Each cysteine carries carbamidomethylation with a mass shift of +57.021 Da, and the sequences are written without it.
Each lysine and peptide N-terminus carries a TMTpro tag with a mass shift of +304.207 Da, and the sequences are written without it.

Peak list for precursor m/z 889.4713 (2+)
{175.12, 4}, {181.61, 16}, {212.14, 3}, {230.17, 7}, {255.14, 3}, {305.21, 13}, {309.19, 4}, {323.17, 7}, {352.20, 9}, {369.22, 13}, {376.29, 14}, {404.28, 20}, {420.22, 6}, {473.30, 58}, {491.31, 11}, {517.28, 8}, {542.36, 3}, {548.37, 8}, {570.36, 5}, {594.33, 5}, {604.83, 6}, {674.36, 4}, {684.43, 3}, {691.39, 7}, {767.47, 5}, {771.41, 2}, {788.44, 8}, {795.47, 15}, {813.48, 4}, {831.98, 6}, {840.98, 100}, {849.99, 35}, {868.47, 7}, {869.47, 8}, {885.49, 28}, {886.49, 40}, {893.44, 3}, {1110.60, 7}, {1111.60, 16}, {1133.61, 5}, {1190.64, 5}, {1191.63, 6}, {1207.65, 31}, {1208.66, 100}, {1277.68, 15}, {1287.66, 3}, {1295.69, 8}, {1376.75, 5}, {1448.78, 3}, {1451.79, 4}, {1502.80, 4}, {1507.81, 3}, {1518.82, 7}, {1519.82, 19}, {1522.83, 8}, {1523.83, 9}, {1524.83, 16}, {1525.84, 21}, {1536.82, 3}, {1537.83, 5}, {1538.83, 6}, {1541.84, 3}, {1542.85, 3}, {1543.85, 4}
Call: VS(ph)PPQPPPPQPPR (firm)
Modified residues: phosphorylation on S2
Chemical formula: C72[13C]7H126N19[15N]2O23P
Monoisotopic mass: 1776.9249 Da
Precursor error: +1.8 ppm
Protein match: Isoform 5 of Splicing factor 1 (SF1, Q15637-5)
Location: 111-123
Order not fixed by the main ion series: P4-Q5, P9-Q10
Explained peaks: 175.12 [y1]; 255.14 [y2-NH3]; 305.21 [tag ion]; 323.17 [PPQ internal]; 352.20 [y3-NH3]; 369.22 [y3]; 376.29 [a1]; 404.28 [b1]; 420.22 [PPQP internal]; 473.30 [b2-H3PO4]; 517.28 [PPQPP internal]; 570.36 [b3-H3PO4]; 594.33 [y5]; 674.36 [y6-NH3]; 691.39 [y6]; 771.41 [y7-NH3]; 788.44 [y7]; 795.47 [b5-H3PO4]; 868.47 [y8-NH3]; 885.49 [y8]; 893.44 [b5]; 1110.60 [y10]; 1207.65 [y11]

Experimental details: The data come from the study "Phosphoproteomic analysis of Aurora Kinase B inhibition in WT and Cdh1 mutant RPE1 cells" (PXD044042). Material from Homo sapiens was analysed. The sample: strain: RPE1; material: cells; tmt mix: wild type and Cdh1 mutant, barasertib and untreated. The protease used was trypsin. Fragmentation: HCD; instrument: Orbitrap Eclipse.